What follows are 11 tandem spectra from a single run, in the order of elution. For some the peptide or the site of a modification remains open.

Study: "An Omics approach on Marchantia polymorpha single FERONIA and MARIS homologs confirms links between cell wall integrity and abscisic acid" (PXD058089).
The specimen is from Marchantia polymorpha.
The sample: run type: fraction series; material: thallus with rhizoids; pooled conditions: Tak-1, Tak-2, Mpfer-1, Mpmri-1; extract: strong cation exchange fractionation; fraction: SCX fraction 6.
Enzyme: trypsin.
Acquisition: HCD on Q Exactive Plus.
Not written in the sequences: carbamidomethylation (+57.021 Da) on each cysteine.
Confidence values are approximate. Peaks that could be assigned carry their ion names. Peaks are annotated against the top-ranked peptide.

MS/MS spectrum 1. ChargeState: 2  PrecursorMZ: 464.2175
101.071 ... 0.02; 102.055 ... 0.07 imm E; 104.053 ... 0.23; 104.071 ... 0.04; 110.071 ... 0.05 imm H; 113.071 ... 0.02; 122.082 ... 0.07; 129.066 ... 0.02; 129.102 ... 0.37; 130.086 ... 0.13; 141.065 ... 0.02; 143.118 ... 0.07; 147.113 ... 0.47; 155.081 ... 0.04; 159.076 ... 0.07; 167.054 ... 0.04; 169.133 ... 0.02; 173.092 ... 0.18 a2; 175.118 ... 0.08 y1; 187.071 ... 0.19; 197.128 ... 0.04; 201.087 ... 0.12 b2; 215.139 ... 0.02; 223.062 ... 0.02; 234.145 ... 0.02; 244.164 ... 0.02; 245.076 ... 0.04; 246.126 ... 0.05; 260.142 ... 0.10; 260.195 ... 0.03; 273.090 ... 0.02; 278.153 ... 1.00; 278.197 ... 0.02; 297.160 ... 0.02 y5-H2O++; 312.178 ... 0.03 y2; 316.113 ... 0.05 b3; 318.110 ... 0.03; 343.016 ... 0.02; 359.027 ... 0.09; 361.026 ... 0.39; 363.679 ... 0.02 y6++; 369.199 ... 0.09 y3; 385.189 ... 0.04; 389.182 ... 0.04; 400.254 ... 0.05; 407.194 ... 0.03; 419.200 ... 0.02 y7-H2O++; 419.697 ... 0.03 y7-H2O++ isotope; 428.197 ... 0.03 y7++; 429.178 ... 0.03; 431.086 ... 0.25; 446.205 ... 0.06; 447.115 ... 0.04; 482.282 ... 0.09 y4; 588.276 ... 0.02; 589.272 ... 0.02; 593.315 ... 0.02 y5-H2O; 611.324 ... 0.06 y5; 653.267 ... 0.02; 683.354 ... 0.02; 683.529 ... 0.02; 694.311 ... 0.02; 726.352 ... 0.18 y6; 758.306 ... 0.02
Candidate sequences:
#1 AEDELGHR as its M+1 isotope | good
Share of listed intensity explained: 20% | Order not fixed by the main ion series: none

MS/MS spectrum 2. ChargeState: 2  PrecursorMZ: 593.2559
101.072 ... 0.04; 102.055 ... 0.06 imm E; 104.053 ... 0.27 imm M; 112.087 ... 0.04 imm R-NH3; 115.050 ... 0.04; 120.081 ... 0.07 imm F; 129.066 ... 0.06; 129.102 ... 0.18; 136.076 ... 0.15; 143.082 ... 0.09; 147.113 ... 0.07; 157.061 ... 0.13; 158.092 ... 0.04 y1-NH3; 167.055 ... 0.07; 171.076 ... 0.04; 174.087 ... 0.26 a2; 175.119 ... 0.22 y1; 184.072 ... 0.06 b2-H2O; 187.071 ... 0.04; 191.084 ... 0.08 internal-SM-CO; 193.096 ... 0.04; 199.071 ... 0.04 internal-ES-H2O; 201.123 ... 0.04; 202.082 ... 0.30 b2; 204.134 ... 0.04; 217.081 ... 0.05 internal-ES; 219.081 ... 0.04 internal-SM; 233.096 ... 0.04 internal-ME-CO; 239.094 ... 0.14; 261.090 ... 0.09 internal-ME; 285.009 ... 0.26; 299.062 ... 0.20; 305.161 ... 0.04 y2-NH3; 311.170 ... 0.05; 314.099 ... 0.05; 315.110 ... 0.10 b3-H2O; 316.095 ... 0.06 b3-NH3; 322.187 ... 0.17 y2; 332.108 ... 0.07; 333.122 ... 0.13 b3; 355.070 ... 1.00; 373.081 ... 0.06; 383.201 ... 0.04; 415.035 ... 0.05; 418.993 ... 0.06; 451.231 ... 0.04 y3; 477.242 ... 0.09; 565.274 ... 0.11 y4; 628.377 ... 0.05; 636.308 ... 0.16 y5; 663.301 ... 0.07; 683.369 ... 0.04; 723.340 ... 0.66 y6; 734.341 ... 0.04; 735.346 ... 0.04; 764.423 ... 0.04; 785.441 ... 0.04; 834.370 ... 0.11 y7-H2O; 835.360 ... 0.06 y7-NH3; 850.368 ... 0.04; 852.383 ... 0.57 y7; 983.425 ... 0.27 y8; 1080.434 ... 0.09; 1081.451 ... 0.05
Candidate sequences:
#1 NSMESANEFR as its M+1 isotope | firm
Share of listed intensity explained: 54% | Organism: Marchantia polymorpha | Order not fixed by the main ion series: N1-S2

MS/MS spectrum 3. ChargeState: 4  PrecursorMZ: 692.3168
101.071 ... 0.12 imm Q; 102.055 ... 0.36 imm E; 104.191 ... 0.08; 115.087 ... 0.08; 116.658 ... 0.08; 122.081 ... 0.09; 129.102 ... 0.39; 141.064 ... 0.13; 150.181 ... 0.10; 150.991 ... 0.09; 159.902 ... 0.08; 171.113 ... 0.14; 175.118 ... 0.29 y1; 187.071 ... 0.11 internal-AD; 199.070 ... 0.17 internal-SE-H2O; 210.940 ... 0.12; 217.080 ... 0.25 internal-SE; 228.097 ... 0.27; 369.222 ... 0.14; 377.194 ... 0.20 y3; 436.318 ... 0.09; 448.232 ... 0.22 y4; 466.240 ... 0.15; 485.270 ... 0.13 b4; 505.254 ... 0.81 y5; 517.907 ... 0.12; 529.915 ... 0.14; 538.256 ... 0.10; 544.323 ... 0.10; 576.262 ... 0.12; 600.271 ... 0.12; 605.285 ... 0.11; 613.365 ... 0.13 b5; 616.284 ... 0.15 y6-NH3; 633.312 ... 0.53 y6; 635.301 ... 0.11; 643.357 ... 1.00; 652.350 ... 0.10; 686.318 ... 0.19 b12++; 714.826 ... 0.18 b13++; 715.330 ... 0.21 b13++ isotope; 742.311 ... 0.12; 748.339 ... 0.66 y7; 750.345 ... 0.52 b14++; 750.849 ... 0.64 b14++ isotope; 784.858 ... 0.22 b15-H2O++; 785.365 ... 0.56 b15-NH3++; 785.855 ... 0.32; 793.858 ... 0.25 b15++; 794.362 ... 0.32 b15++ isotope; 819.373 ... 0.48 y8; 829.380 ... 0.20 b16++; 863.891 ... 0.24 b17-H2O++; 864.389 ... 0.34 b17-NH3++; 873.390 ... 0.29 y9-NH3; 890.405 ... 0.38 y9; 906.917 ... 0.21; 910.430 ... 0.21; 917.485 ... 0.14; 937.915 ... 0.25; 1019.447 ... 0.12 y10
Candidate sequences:
#1 KEQVKPETSNDDGASASEAADQGAAMR as its M+3 isotope | good
#2 KEQVKPETSN(deam)DDGASASEAADQGAAMR as its M+2 isotope | speculative
Deamidation and a 13C precursor both add about 1 Da.
Share of listed intensity explained: 63% | Order not fixed by the main ion series: K1-V4, P6-D12, A25-M26

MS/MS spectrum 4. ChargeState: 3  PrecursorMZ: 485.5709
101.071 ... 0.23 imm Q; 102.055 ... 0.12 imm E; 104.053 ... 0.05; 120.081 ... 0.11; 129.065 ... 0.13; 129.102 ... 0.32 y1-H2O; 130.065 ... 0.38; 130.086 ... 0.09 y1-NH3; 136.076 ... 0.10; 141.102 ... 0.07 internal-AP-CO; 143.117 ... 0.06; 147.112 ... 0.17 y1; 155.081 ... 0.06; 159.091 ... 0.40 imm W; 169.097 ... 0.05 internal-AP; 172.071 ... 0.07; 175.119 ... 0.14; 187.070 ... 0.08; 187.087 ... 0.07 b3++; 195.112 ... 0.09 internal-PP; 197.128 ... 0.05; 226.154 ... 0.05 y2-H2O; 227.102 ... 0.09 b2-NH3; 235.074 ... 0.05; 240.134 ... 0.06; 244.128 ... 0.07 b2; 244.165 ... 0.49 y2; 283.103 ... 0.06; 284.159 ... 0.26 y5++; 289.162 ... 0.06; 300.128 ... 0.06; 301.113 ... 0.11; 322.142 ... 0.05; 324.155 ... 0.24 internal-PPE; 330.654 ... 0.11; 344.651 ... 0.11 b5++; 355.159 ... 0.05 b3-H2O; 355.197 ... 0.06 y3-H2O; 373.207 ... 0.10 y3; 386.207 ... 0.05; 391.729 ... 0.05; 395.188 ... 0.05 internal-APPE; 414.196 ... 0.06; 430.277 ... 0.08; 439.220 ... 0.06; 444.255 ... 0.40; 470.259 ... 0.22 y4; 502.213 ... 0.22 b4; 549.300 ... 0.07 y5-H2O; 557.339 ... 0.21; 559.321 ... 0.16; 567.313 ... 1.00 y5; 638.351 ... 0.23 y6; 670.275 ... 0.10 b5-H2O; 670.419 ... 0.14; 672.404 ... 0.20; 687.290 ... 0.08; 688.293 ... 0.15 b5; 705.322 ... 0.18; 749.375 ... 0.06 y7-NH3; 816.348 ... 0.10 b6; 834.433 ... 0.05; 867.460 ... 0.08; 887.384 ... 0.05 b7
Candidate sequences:
#1 KDEEWQAPPEPK as its M+1 isotope | firm
Share of listed intensity explained: 60% | Order not fixed by the main ion series: K1-D2

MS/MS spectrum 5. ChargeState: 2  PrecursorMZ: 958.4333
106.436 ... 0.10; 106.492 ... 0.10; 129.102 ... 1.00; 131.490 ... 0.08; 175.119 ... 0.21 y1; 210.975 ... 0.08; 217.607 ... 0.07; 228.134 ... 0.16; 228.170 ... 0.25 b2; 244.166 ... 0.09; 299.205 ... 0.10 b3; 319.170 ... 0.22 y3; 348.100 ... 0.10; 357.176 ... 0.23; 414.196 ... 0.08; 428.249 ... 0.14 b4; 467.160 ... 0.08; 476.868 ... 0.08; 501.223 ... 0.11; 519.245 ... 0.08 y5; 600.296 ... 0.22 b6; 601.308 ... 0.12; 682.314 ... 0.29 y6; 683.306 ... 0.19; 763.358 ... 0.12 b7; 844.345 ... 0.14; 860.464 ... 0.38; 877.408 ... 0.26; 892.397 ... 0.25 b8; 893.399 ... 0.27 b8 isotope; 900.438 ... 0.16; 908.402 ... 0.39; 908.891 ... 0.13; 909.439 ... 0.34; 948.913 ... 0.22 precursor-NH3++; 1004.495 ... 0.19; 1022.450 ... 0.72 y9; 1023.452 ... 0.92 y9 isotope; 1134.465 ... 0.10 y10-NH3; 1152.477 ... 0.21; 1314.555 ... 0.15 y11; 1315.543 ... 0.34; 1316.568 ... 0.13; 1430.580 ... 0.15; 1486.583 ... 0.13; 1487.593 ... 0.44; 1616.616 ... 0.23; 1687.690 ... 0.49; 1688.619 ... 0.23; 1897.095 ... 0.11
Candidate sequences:
#1 VKAEGDYEPQDYAEGSR as its M+2 isotope | fair
#2 VKAEGDYEPQ(deam)DYAEGSR as its M+1 isotope | speculative
Deamidation and a 13C precursor both add about 1 Da.

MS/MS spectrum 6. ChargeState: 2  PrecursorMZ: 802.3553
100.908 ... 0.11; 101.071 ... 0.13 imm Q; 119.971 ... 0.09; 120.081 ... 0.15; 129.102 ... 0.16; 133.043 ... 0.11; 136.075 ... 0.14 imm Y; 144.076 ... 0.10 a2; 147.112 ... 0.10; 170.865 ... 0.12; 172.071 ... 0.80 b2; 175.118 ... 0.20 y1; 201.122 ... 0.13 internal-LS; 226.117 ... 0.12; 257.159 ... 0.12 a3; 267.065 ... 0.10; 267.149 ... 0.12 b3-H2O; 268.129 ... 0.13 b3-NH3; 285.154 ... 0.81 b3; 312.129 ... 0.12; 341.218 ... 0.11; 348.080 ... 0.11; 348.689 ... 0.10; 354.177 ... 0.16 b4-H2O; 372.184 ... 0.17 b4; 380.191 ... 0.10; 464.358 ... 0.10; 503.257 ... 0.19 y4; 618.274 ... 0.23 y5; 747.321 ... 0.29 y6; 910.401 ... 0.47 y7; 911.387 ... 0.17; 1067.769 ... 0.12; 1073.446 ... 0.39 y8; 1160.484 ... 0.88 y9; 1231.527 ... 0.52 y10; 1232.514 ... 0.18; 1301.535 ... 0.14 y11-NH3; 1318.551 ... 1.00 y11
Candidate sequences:
#1 NGLSASYYEDEQAR as its M+1 isotope | firm
Share of listed intensity explained: 77% | Order not fixed by the main ion series: N1-G2, E11-A13

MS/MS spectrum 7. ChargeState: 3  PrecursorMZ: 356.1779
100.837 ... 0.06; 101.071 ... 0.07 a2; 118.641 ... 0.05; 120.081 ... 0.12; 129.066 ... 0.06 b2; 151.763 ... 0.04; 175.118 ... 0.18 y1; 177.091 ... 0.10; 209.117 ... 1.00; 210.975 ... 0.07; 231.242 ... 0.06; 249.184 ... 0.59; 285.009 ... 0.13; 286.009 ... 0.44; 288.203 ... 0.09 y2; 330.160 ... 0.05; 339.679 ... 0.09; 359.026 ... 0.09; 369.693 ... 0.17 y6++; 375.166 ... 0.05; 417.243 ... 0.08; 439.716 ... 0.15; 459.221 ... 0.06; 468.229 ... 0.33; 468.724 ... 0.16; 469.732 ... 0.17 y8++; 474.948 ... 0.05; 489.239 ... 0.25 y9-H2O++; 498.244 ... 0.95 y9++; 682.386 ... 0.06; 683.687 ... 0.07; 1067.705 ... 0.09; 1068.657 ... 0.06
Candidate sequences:
#1 AGAEALVELR with a calcium ion in place of two protons (+37.947 Da); the site is not settled | good
Organism: Marchantia polymorpha

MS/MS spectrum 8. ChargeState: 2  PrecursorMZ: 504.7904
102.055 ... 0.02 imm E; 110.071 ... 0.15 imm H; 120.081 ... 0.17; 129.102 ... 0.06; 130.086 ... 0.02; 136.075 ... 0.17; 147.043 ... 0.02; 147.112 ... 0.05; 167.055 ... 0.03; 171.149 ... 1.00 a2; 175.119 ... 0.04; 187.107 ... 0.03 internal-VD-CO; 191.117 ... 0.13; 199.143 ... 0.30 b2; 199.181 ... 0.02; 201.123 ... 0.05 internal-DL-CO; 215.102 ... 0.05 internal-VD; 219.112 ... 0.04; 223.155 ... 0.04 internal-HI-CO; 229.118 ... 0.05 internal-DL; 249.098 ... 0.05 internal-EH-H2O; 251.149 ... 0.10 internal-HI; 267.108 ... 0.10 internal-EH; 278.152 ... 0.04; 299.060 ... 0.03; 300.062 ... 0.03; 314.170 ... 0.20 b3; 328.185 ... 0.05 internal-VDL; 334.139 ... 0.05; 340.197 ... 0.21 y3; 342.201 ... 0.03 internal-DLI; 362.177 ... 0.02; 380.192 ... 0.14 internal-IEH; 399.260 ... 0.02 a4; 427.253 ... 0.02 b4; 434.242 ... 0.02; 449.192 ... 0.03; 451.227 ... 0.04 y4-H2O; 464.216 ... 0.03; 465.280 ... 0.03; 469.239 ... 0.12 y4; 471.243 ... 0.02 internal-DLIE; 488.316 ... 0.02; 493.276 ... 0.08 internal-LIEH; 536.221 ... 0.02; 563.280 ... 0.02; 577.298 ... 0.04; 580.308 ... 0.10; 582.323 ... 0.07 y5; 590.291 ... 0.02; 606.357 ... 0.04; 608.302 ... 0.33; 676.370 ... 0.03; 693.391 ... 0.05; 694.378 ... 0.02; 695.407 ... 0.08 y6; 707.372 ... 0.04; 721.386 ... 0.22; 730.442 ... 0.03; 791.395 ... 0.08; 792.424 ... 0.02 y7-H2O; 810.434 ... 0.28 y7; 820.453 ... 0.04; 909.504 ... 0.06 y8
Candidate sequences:
#1 VVDLIEHIA | firm
Error: +1.1 ppm | Share of listed intensity explained: 61% | Termini: one end was not made by the enzyme | Order not fixed by the main ion series: H7-A9

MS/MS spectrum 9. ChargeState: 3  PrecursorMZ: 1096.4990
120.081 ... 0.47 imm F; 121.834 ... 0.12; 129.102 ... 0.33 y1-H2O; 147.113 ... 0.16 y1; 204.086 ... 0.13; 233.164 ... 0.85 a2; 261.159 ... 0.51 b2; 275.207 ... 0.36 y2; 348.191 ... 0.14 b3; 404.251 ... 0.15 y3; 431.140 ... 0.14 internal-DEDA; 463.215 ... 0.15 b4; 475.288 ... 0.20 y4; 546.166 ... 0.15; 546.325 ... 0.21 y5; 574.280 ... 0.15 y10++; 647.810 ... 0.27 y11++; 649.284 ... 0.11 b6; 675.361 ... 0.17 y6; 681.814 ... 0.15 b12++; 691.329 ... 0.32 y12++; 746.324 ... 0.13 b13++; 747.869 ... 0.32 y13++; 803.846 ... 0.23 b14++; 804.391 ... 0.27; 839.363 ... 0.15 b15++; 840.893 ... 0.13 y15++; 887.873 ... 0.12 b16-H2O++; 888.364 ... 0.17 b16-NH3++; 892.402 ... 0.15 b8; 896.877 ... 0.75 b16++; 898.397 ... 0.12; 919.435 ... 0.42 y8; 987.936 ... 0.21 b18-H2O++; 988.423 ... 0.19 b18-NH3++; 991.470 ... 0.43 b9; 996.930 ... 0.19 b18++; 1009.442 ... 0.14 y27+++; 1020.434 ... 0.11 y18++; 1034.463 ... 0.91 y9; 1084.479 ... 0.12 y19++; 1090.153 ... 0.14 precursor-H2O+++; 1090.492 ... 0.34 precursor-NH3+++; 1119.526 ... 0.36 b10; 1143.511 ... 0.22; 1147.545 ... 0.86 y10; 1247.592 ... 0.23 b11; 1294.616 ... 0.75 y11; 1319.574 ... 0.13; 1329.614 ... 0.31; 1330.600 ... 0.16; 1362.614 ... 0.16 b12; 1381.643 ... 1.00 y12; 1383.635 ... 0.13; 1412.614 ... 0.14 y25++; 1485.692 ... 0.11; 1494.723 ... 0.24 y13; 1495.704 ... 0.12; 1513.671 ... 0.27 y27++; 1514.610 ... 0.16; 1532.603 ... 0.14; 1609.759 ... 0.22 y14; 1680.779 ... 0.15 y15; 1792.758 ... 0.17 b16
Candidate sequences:
#1 IFSDGEKDVQQDEDADLSFLDDEEAAEKK as its M+1 isotope | firm
Share of listed intensity explained: 87% | Order not fixed by the main ion series: I1-F2, G5-E6, K7-D8, D22-E23

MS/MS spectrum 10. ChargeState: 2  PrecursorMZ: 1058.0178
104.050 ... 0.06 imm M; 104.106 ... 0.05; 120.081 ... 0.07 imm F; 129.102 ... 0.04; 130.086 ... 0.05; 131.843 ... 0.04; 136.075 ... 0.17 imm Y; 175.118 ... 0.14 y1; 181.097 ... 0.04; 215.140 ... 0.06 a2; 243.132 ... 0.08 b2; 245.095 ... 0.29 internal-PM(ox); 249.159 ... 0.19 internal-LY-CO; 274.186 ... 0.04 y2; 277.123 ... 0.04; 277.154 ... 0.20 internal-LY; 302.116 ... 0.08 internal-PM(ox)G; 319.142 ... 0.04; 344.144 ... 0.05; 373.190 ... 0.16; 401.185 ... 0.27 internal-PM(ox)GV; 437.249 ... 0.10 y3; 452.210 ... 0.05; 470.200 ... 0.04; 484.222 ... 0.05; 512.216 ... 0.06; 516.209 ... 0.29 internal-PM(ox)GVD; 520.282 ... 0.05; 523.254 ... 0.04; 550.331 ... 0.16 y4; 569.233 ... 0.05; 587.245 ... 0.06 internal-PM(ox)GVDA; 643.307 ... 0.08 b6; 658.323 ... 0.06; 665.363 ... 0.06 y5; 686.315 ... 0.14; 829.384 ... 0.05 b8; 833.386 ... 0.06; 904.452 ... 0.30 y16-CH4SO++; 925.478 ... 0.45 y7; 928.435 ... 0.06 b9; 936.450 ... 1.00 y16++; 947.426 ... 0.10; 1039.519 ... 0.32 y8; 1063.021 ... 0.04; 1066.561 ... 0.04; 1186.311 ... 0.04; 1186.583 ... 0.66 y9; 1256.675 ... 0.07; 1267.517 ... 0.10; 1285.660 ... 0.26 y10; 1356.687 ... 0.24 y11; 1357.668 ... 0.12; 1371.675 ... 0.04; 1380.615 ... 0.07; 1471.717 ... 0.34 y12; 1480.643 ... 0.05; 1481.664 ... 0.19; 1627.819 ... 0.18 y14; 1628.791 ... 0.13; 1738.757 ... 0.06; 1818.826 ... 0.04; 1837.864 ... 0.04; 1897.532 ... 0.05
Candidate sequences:
#1 LEPM(ox)GVDAVFNPYDLYVR as its M+1 isotope | firm
Share of listed intensity explained: 73% | Organism: Marchantia polymorpha | Order not fixed by the main ion series: L1-E2, P3-M4, G5-V6, P12-Y13

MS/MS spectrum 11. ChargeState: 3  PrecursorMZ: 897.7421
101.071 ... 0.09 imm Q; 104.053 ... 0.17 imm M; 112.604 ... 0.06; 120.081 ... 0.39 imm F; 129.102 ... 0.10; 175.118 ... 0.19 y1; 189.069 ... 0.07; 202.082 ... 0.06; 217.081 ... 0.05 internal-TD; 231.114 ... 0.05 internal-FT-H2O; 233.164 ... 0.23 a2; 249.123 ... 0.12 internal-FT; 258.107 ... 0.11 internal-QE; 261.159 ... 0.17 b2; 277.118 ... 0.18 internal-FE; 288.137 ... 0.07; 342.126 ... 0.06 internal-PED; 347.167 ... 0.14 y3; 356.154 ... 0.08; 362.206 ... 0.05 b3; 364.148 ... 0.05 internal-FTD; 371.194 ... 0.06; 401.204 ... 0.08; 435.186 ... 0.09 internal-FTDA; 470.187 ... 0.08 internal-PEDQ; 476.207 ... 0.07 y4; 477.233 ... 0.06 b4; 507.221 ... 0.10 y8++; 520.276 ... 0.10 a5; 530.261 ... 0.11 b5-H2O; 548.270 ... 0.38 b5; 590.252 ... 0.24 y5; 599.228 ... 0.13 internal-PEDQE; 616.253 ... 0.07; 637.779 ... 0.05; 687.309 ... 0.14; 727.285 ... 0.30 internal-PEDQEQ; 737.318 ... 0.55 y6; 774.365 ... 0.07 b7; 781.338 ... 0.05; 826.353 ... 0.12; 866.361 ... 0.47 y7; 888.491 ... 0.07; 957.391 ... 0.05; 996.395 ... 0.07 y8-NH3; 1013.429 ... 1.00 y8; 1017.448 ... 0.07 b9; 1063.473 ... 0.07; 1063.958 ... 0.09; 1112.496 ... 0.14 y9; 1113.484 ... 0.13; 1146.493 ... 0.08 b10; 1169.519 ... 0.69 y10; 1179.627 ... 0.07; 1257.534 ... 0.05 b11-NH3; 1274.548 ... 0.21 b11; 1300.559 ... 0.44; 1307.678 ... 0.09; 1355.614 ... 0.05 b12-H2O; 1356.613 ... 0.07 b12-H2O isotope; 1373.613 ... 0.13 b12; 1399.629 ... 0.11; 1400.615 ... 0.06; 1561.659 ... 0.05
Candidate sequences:
#1 LFTDAPEDQEQVM(ox)GVFEFNEGDR as its M+2 isotope | good
Share of listed intensity explained: 77% | Order not fixed by the main ion series: L1-F2, P6-E7, D8-Q9, G21-D22